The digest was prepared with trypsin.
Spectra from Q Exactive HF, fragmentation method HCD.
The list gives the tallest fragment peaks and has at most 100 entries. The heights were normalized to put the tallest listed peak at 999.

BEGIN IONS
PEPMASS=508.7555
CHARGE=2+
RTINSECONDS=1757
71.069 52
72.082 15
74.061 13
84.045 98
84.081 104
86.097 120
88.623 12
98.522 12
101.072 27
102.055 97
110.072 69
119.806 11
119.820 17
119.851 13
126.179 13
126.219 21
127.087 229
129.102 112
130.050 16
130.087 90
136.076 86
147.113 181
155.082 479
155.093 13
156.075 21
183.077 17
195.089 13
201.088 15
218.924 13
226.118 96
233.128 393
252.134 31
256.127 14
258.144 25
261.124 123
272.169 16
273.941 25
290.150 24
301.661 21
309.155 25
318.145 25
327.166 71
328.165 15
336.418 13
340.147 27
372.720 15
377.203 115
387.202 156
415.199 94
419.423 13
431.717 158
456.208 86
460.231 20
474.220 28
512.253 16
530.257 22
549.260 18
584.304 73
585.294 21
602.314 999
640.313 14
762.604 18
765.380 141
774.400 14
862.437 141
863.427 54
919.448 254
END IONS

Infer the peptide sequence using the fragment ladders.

Neutral mass 1015.496 Da (precursor m/z 508.7555, 2+).

Starting from water plus a proton (19.018), the y series reads from the C-terminus:
y1 147.113: +128.095 = K
y3 377.203: +230.090 = a gap that could be E + T, or M + V
y5 602.314: +225.111 = a gap that could be P + Q
y6 765.380: +163.066 = Y
y7 862.437: +97.057 = P
y8 919.448: +57.011 = G
End of the y ladder to MH+: 97.06 = P

b series read N-terminus first; origin at a proton (1.007):
b2 155.082: +154.075 = a gap that could be G + P
b3 252.134: +97.052 = P
b4 415.199: +163.065 = Y
b5 512.253: +97.054 = P
b6 640.313: +128.060 = Q
Subtract the last b ion from the whole peptide (MH+, less water): 358.18 = a stretch that the mass alone does not identify

Putting the steps together: PGPYPQ(230.090 Da)K. This is not a full sequence.

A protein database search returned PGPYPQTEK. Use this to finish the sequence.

230.090 = TE (calculated 230.090)
Its calculated mass is 1015.497 Da, and the precursor gives 1015.496.

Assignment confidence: 0.99
Peak labels:
imm(T)	74.061
imm(E-H2O)	84.045
imm(K-NH3)	84.081
imm(Q)	101.072
imm(E)	102.055
a2	127.087
y1-H2O	129.102
y1-NH3	130.087
imm(Y)	136.076
y1	147.113
b2	155.082
int PQ	226.118
int PY-CO	233.128
b3	252.134
y2-H2O	258.144
int PY	261.124
y5++	301.661
int PQT-H2O	309.155
int GPY	318.145
int PQT	327.166
y3	377.203
a4	387.202
b4	415.199
y7++	431.717
int PQTE	456.208
y8++	460.231
b5	512.253
y5-H2O	584.304
y5-NH3	585.294
y5	602.314
b6	640.313
y6	765.380
y7	862.437
y8	919.448